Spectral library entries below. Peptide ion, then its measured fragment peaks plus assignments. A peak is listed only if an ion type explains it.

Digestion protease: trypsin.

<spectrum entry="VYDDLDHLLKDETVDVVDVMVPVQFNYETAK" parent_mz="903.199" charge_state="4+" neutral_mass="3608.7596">
<mz>104.0525 120.0806 136.0756 197.1284 235.1445 314.1707 325.1867 611.3094 707.3414 725.3456 872.4155 971.4589 983.4363 1000.4733 1084.5286 1099.5448 1178.5792 1196.5959 1295.6610 1539.7292 1557.7504 1638.8057 1656.8112 1753.8367 1771.8403 1842.9236 1852.9010 1870.9089 1951.9619 1969.9692 2067.0005 2085.0022 2156.0718 2166.0735 2184.0708 2315.1206</mz>
<i>10.2 7.5 7.2 6.7 3.9 3.9 10.9 4.2 3.4 7.0 19.6 8.0 7.1 22.1 17.3 10.2 3.9 70.2 5.2 3.5 5.3 7.5 8.3 10.5 42.5 6.6 12.4 35.7 4.5 12.7 8.6 100.0 5.6 4.6 17.9 5.4</i>
<label>"imm. M" "imm. F" "imm. Y" "int VP" "a2" "int VDV" "int PVQ" "y5" "y6-H2O" "y6" "y7" "b8" "y8-NH3" "y8" "b9" "y9" "y10-H2O" "y10" "y11" "b13-H2O" "b13" "b14-H2O" "b14" "b15-H2O" "b15" "a16" "b16-H2O" "b16" "b17-H2O" "b17" "b18-H2O" "b18" "a19" "b19-H2O" "b19" "b20"</label>
</spectrum>
Posterior probability: 99%

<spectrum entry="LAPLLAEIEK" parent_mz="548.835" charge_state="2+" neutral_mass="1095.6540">
<mz>102.0546 129.1017 130.0858 147.1125 157.1332 185.1280 258.1455 276.1560 282.1810 314.1707 324.2288 389.2407 456.7745 518.2805 524.3083 589.3201 637.3885 702.4026 815.4872 912.5391</mz>
<i>3.2 13.8 5.9 11.5 24.4 13.7 4.9 9.5 2.8 7.9 8.5 9.3 53.8 9.0 14.9 28.8 6.5 100.0 54.8 34.4</i>
<label>"imm. E" "y1-H2O" "y1-NH3" "y1" "a2" "b2" "y2-H2O" "y2" "b3" "int LAE" "int PLL" "y3" "y8²⁺" "y4" "int PLLAE" "y5" "int PLLAEI" "y6" "y7" "y8"</label>
</spectrum>
Posterior probability: 99%

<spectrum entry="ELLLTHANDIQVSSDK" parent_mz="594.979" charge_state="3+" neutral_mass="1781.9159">
<mz>110.0711 166.0851 215.1390 243.1302 349.1725 436.2031 535.2710 646.3063 663.3315 989.5081 1076.5232 1213.5795 1314.6309 1540.7957</mz>
<i>100.0 41.8 63.5 21.9 14.2 45.8 37.9 33.2 31.8 64.7 36.3 33.2 22.0 15.2</i>
<label>"imm. H" "y3-H2O²⁺" "a2" "b2" "y3" "y4" "y5" "y6-NH3" "y6" "b9-H2O" "y10" "y11" "y12" "y14"</label>
</spectrum>
Posterior probability: 99%

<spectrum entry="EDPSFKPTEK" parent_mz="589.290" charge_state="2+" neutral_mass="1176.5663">
<mz>102.0541 120.0807 157.0970 167.0804 185.0919 217.0849 227.0664 245.0767 258.1423 332.1596 377.2031 411.1494 456.2468 460.2557 474.2566 524.7703 602.3518 749.4197 818.4456 836.4501 915.4951 933.5060</mz>
<i>5.6 3.3 5.9 2.4 7.2 7.3 7.0 5.8 2.7 1.8 1.7 2.1 4.7 4.2 25.8 4.1 10.1 13.9 3.8 27.6 9.6 100.0</i>
<label>"a1" "imm. F" "int PS-CO" "int PS-H2O" "int PS" "a2" "b2-H2O" "b2" "y2-H2O" "int PSF" "y3" "b4-H2O" "y4-H2O" "int PSFK" "y4" "y9²⁺" "y5" "y6" "y7-H2O" "y7" "y8-H2O" "y8"</label>
</spectrum>
Posterior probability: 99%